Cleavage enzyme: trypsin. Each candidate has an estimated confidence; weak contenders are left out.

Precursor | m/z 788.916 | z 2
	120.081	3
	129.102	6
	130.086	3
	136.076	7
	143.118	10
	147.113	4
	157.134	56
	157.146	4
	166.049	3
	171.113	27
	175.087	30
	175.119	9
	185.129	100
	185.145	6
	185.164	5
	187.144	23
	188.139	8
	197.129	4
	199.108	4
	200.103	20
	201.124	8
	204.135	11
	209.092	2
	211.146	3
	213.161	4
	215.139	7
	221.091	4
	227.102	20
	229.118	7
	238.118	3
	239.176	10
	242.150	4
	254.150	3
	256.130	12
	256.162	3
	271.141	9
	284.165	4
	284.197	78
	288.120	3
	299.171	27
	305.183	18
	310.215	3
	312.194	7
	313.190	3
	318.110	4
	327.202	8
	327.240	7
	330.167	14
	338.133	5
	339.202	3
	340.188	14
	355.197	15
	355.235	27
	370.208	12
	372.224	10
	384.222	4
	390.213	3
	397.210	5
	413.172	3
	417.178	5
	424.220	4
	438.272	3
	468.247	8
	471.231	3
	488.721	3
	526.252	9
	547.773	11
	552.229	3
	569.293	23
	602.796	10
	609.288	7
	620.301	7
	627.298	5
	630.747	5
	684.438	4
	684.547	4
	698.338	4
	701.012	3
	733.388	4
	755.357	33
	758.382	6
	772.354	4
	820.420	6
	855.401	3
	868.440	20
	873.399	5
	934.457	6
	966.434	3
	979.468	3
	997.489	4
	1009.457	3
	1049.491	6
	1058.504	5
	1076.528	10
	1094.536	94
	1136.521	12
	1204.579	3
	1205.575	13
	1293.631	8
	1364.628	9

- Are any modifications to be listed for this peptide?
  None to report.

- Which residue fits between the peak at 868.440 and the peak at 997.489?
  The gap equals 129.049 and corresponds to glutamate (E), which has a residue mass of 129.043.

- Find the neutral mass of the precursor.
  That works out to 1575.817 Da: (m/z − 1.00728) × 2.

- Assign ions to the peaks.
  y1-18 (129.10), y1-17 (130.09), imm Y (136.08), internal VA-28 (143.12), y1 (147.11), a2 (157.13), internal VA (171.11), b2 (185.13), internal IV-28 (185.16), internal PE-28 (199.11), internal AQ (200.10), y2 (204.14), internal PE-18 (209.09), internal IV (213.16), internal PE (227.10), b3 (284.20), internal GET (288.12), internal VAQ (299.17), y3 (305.18), a4 (327.24), internal PEI (340.19), b4 (355.24), internal PEIG (397.21), y4 (468.25), internal PEIGE (526.25), y10^2 (547.77), y5 (569.29), y11-18^2 (602.80), internal PEIGET (627.30), y6 (698.34), y7 (755.36), y8 (868.44), y9-18 (979.47), y9 (997.49), y10-18 (1076.53), y10 (1094.54), y11-18 (1204.58), y11-17 (1205.58), y12 (1293.63)

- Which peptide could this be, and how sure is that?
  AIVAQPEIGETYTGK
P(correct): 99%
Looks chimeric with: TLDLSDNSITENTR (2+, m/z 789.88): y1 (175.12), b2 (215.14), b3 (330.17), y5 (620.30), y6 (733.39), y7 (820.42), y8 (934.46), y9 (1049.49), y10 (1136.52), y12 (1364.63)